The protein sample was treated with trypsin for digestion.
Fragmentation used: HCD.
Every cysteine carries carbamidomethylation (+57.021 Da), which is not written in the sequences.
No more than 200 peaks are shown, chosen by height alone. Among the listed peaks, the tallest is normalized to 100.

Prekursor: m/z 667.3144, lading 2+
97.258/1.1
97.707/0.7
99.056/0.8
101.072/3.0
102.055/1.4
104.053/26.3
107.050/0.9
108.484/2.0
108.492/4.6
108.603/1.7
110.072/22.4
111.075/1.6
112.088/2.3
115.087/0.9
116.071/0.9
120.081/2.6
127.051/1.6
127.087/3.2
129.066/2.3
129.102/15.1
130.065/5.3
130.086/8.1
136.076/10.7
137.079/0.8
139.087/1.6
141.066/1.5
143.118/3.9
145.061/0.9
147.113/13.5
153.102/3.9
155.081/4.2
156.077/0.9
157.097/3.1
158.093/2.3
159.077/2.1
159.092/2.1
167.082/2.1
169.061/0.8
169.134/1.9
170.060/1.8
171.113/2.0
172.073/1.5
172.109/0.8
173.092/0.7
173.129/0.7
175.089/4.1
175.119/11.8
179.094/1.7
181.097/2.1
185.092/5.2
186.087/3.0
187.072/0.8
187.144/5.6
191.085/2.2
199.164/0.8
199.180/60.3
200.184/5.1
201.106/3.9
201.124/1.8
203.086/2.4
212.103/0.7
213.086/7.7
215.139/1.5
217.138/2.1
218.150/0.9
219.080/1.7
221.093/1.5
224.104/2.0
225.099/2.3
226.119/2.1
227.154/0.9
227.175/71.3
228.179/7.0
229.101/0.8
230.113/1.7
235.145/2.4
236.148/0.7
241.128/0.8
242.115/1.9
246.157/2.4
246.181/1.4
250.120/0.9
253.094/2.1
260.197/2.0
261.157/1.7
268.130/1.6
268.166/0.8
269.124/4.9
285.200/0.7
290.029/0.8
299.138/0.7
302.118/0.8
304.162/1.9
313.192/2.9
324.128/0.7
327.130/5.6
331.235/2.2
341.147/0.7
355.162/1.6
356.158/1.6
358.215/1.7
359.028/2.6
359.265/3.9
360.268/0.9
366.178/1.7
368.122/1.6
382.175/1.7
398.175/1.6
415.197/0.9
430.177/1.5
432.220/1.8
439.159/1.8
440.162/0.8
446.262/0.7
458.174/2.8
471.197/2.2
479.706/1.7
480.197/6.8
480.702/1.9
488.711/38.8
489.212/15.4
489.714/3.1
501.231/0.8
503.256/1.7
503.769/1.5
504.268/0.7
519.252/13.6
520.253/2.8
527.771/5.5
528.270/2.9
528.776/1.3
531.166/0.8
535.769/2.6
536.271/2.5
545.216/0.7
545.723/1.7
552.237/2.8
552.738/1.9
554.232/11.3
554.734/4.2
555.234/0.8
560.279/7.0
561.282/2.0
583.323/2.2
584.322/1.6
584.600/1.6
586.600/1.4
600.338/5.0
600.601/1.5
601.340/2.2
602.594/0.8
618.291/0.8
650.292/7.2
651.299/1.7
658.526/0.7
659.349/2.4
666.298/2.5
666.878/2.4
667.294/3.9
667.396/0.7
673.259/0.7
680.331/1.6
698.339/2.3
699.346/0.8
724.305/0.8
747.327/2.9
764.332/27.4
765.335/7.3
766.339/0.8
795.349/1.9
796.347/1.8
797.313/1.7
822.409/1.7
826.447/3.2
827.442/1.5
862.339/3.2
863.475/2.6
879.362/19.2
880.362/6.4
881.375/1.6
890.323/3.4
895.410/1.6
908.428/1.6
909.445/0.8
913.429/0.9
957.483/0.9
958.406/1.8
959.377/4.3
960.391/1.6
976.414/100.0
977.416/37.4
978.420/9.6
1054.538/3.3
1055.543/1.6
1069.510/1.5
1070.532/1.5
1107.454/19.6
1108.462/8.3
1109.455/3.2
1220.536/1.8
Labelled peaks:
- y(1), 175.119
- y(2), 304.162
- y(3), 432.220
- y(4), 519.252
- y(5), 650.292
- y(6), 764.332
- y(7), 879.362
- y(8), 976.414
- y(8)++, 488.711
- y(9), 1107.454
- y(9)++, 554.232
- y(10), 1220.536
- b(2), 227.175
- b(3), 358.215
- y(1)-NH3, 158.093
- y(3)-NH3, 415.197
- y(7)-NH3, 862.339
- y(8)-H2O, 958.406
- y(8)-H2O++, 479.706
- y(8)-NH3++, 480.197
- y(9)-NH3++, 545.723
- a(2), 199.180
- internal PD-CO, 185.092
- internal MS-CO, 191.085
- internal MP-CO, 201.106
- internal PD, 213.086
- internal MS, 219.080
- internal MP, 229.101
- internal PDN, 327.130
- internal MPDN, 458.174
- internal PDNMSQ, 673.259
- imm. Q, 101.072
- imm. E, 102.055
- imm. M, 104.053
- imm. R-NH3, 112.088
- a(2) isotope, 200.184
- b(2) isotope, 228.179
- y(8)-NH3++ isotope, 480.702
- y(8)++ isotope, 489.212
- y(8)++ 2nd isotope, 489.714
- y(4) isotope, 520.253
- y(9)++ isotope, 554.734
- y(9)++ 2nd isotope, 555.234
- y(5) isotope, 651.299
- y(6) isotope, 765.335
- y(6) 2nd isotope, 766.339
- y(7) isotope, 880.362
- y(8) isotope, 977.416
- y(8) 2nd isotope, 978.420
- y(9) isotope, 1108.462
- y(9) 2nd isotope, 1109.455
Top candidate: LLMPDNMSQER
Estimated probability: 99%
Monoisotopic mass: 1332.6166 Da
Error: -1.8 ppm
Observed mass: 1332.614 Da